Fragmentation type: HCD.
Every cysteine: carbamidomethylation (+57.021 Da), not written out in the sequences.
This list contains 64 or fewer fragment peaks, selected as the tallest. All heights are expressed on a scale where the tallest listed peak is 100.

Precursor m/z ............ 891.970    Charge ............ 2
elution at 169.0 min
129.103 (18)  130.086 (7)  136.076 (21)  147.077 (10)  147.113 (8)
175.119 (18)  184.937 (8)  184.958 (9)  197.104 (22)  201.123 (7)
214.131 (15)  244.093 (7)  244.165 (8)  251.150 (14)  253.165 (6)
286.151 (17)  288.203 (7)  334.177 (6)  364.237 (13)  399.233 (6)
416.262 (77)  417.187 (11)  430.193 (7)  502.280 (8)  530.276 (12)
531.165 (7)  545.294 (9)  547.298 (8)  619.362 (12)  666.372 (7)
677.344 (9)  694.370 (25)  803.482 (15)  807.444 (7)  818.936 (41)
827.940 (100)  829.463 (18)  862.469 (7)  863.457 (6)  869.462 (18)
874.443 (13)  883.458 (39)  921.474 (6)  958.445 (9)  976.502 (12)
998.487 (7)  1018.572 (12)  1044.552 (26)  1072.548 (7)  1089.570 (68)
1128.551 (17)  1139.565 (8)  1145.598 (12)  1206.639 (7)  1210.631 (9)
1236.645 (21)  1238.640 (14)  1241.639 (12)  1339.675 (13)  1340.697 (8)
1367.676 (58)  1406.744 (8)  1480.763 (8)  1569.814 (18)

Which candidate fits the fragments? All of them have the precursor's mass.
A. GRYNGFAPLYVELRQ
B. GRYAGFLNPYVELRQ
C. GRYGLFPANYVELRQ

C, GRYGLFPANYVELRQ. Matched b and y ion counts: 14 for A, 14 for B and 19 for C.

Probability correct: 0.99
Annotation: 147.077 y1, 416.262 y3, 807.444 y6, 921.474 y7, 1089.570 y9, 1236.645 y10, 1406.744 y12, 1569.814 y13, 863.457 y14++, 214.131 b2, 547.298 b5, 694.370 b6, 862.469 b8, 976.502 b9, 1139.565 b10, 1238.640 b11, 1367.676 b12, 1480.763 b13, 818.936 b14++, 286.151 y2-NH3, 399.233 y3-NH3, 1072.548 y9-NH3, 197.104 b2-NH3, 417.187 b4-NH3, 530.276 b5-NH3, 677.344 b6-NH3, 666.372 a6, 1339.675 a12, 883.458 precursor-NH3++, 334.177 int. YGL, 136.076 imm Y